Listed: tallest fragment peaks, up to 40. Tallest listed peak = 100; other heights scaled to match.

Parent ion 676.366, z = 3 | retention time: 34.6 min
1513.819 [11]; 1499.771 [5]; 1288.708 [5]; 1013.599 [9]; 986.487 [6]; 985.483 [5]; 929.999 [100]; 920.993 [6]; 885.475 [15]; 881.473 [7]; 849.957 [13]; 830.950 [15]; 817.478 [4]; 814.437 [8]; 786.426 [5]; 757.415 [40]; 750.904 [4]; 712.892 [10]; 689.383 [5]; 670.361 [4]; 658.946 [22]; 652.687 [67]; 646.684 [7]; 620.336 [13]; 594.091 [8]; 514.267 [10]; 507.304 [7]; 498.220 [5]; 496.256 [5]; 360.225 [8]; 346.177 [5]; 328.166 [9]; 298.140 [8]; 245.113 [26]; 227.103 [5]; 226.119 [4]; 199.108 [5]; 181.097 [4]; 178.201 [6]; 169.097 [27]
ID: APPTFPQSSTPVKETVKAAA, 90%
PTMs: none
Molecular formula: C91H147N23O29
Calculated monoisotopic mass: 2026.0735 Da
Matched intensity: 70%
Cleavages seen: 10 of 19
From protein: Biotin carboxylase (LOC112276517, A0A2K1IFI4)
Residues: 534-553
Neutral mass: 2026.076 Da
Order not fixed by the main ion series: P6-Q7, S8-T10, P11-V12, E14-V16, K17-A20
Explained peaks:
| m/z | ion |
|---|---|
| 360.225 | y4 |
| 689.383 | y7 |
| 817.478 | y8 |
| 1013.599 | y10 |
| 507.304 | y10²⁺ |
| 1288.708 | y13 |
| 1513.819 | y15 |
| 757.415 | y15²⁺ |
| 830.950 | y16²⁺ |
| 881.473 | y17²⁺ |
| 929.999 | y18²⁺ |
| 620.336 | y18³⁺ |
| 652.687 | y19³⁺ |
| 169.097 | b2 |
| 514.267 | b5 |
| 920.993 | y18-H2O²⁺ |
| 496.256 | b5-H2O |
| 670.361 | p-H2O³⁺ |
| 181.097 | PT-H2O internal |
| 199.108 | PT internal |
| 226.119 | PQ internal |
| 328.166 | PTF-H2O internal |
| 346.177 | PTF internal |

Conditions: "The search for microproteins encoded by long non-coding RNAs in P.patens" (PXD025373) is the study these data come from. Derived from Physcomitrium patens. Peptidomic mass spectrometry of the moss Physcomitrella patens was used to validate translation of small open reading frames predicted in long non-coding RNAs. The samples were not digested with a protease. Fragmentation was carried out by HCD, with Q Exactive HF as the instrument.